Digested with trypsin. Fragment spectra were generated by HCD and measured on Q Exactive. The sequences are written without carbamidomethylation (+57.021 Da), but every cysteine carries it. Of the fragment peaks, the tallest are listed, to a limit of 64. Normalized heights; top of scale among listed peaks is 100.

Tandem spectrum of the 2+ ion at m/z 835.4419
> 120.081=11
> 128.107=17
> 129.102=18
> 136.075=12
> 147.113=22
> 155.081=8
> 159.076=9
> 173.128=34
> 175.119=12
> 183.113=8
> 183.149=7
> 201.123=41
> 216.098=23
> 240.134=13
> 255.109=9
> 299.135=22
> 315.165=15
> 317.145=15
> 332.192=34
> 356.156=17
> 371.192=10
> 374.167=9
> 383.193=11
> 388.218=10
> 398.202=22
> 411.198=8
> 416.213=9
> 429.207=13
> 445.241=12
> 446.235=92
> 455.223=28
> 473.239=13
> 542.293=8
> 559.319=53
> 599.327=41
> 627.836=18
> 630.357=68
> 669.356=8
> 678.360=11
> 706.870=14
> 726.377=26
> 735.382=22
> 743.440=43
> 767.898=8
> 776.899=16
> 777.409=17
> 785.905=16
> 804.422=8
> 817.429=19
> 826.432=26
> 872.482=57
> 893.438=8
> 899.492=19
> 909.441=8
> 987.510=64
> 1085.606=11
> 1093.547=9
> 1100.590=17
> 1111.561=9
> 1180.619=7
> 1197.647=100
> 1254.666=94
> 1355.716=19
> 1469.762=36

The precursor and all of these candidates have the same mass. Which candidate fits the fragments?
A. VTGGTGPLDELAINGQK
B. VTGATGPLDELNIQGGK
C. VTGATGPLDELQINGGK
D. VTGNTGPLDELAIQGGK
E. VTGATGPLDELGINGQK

Select A (VTGGTGPLDELAINGQK). Series b and y, matched ions: 24 for A, 6 for B, 6 for C, 9 for D and 10 for E.

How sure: 99%
Fragment matches: 147.113 y1 | 332.192 y3 | 446.235 y4 | 559.319 y5 | 630.357 y6 | 743.440 y7 | 872.482 y8 | 987.510 y9 | 1100.590 y10 | 1197.647 y11 | 599.327 y11++ | 1254.666 y12 | 627.836 y12++ | 1355.716 y13 | 678.360 y13++ | 706.870 y14++ | 1469.762 y15 | 735.382 y15++ | 785.905 y16++ | 201.123 b2 | 315.165 b4 | 416.213 b5 | 473.239 b6 | 1111.561 b12 | 129.102 y1-H2O | 429.207 y4-NH3 | 542.293 y5-NH3 | 1180.619 y11-NH3 | 669.356 y13-H2O++ | 726.377 y15-H2O++ | 776.899 y16-H2O++ | 183.113 b2-H2O | 240.134 b3-H2O | 398.202 b5-H2O | 455.223 b6-H2O | 1093.547 b12-H2O | 173.128 a2 | 388.218 a5 | 445.241 a6 | 826.432 precursor-H2O++ | 155.081 internal GP | 159.076 internal TG | 216.098 internal TGG | 317.145 internal TGGT | 383.193 internal GPLD